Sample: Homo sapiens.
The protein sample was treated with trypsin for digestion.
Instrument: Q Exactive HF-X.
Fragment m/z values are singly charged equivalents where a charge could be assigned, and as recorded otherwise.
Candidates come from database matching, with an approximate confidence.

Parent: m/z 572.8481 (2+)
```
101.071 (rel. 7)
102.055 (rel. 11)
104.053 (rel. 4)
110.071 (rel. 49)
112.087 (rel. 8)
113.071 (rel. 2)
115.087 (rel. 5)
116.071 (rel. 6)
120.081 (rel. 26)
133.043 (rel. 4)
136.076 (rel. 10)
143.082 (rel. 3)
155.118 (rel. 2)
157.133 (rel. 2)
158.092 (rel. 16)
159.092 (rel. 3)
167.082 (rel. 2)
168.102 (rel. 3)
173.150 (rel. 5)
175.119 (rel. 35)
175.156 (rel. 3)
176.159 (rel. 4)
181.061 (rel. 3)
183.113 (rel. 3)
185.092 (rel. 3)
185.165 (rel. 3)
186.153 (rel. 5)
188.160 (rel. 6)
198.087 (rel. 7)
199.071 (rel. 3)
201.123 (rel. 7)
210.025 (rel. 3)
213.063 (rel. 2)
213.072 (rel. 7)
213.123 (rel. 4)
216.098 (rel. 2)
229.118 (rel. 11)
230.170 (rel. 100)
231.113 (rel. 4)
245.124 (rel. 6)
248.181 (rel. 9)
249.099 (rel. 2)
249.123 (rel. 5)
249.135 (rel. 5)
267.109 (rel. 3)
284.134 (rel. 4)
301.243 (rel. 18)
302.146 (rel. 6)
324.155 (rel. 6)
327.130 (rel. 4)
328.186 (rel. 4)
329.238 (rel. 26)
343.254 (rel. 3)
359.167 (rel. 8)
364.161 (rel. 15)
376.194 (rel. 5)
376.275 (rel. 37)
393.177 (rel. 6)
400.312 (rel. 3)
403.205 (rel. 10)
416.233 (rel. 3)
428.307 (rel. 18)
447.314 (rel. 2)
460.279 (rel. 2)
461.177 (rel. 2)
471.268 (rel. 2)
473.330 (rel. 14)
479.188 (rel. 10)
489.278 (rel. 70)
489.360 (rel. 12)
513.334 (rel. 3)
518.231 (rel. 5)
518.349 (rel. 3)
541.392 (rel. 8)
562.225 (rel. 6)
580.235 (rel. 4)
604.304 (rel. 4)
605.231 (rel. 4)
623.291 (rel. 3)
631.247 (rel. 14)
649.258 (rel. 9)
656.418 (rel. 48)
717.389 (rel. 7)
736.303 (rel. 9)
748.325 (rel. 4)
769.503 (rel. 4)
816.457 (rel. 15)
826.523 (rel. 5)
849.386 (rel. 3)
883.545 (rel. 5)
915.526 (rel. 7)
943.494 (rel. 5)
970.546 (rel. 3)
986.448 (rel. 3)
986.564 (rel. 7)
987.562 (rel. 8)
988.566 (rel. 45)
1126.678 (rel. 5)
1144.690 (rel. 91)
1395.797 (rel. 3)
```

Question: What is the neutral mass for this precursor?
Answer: Subtract 1.00728 from the m/z and multiply the result by 2: 1143.682 Da.

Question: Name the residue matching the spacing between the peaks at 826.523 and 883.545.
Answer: Observed difference: 57.022. Matching residue: glycine (G). Residue mass: 57.021.

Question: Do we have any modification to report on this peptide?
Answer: Yes. Modification list: a TMT 6/10/11-plex tag on the N-terminus.

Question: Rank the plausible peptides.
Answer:
1. (+229.16)-VVIDLGGSR [0.99]

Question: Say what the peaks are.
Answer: 112.087 (R-NH3 immonium), 158.092 (y_1-NH3), 175.119 (y_1), 230.170 (intact tag), 245.124 (y_2-NH3), 301.243 (a_1), 302.146 (y_3-NH3), 328.186 (internal-VID), 329.238 (b_1), 359.167 (y_4-NH3), 376.194 (y_4), 400.312 (a_2), 428.307 (b_2), 471.268 (y_5-H2O), 489.278 (y_5), 541.392 (b_3), 604.304 (y_6), 656.418 (b_4), 717.389 (y_7), 769.503 (b_5), 816.457 (y_8), 826.523 (b_6), 883.545 (b_7), 1144.690 (precursor)

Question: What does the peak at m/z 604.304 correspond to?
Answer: m/z 604.304 = y_6; the last 6 residues (DLGGSR), charge 1+.

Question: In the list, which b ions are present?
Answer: b1, b2, b3, b4, b5, b6 and b7.

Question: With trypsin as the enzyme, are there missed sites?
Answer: No missed sites.